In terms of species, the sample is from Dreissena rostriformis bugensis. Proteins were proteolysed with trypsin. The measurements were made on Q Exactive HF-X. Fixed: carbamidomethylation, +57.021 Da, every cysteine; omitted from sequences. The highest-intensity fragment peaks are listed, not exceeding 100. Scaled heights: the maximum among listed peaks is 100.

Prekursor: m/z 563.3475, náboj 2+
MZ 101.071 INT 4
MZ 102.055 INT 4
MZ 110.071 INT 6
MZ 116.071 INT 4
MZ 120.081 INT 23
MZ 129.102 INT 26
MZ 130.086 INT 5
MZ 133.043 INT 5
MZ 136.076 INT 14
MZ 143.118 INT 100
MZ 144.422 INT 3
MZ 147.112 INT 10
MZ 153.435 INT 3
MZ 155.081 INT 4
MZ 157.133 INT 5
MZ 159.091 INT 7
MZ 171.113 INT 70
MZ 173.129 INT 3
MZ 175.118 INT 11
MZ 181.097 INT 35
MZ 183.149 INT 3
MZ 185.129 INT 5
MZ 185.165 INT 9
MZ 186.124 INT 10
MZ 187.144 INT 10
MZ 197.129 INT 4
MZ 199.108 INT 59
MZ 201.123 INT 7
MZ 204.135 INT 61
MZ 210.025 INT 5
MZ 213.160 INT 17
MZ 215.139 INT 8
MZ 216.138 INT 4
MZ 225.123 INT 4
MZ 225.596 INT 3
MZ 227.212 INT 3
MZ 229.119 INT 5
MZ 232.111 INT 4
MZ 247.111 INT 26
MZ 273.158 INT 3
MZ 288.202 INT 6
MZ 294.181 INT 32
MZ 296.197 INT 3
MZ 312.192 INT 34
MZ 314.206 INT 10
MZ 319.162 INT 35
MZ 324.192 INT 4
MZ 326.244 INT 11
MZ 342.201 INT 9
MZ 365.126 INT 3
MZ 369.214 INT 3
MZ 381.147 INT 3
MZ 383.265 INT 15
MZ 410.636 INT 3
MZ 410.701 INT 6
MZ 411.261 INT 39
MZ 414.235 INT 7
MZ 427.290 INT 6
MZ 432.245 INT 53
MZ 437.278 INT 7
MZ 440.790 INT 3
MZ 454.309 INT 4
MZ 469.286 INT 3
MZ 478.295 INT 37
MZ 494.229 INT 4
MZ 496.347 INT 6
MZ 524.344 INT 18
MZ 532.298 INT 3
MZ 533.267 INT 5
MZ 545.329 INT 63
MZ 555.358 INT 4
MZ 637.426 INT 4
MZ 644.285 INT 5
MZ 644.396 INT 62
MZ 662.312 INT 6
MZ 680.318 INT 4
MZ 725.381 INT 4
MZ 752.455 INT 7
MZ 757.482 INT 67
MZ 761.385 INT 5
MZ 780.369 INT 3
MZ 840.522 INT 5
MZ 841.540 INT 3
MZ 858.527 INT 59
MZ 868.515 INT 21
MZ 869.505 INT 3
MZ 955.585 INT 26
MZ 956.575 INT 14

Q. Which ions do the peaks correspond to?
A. y(1) 147.11, y(2) 204.14, y(3) 319.16, y(4) 432.25, y(5) 545.33, y(6) 644.40, y(7) 757.48, y(8) 858.53, y(9) 955.59, y(9)^2+ 478.30, b(2) 171.11, b(4) 369.21, y(1)-18 129.10, y(1)-17 130.09, y(2)-18 186.12, y(4)-18 414.24, y(8)-18 840.52, y(9)-18^2+ 469.29, a(2) 143.12, int PT-18 181.10, int LV-28 185.17, int TL-28 187.14, int TL-18 197.13, int PT 199.11, int LD-28 201.12, int LV 213.16, int TL 215.14, int LD 229.12, int IPT-18 294.18, int TLV-18 296.20, int IPT 312.19, int TLV 314.21, int LVI 326.24, int ILD 342.20, int PTLV 411.26, int TLVI 427.29, int PTLVI 524.34, int PTLVIL 637.43

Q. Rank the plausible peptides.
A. GIPTLVILDGK (prob. 0.99)